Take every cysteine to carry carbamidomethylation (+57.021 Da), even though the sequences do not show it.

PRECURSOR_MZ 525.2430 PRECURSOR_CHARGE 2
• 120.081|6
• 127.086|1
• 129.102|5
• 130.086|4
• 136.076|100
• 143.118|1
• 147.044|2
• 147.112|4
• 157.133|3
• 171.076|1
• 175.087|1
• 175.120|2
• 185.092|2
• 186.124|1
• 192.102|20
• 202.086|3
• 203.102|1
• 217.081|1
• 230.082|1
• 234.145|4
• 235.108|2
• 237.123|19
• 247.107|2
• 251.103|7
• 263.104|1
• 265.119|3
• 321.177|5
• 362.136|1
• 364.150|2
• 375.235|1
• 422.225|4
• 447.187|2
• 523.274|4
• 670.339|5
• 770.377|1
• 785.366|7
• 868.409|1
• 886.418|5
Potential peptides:
1) YTDFTTSSK (0.99)
PTMs: none | Cleavages seen: 8 of 8 | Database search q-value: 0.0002 | Order not shown by the fragments: none
Identified fragments: [(120.081, "F immonium"), (129.102, "y(1)-H2O"), (130.086, "y(1)-NH3"), (136.076, "Y immonium"), (147.112, "y(1)"), (203.102, "y(4)-NH3^2"), (217.081, "int. TD"), (234.145, "y(2)"), (235.108, "int. DF-CO"), (237.123, "a(2)"), (247.107, "b(2)-H2O"), (263.104, "int. DF"), (265.119, "b(2)"), (321.177, "y(3)"), (362.136, "b(3)-H2O"), (364.150, "int. TDF"), (422.225, "y(4)"), (523.274, "y(5)"), (670.339, "y(6)"), (785.366, "y(7)"), (868.409, "y(8)-H2O"), (886.418, "y(8)")]

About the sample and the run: enzyme=trypsin. The spectra come from Q Exactive HF, and fragmentation was by HCD.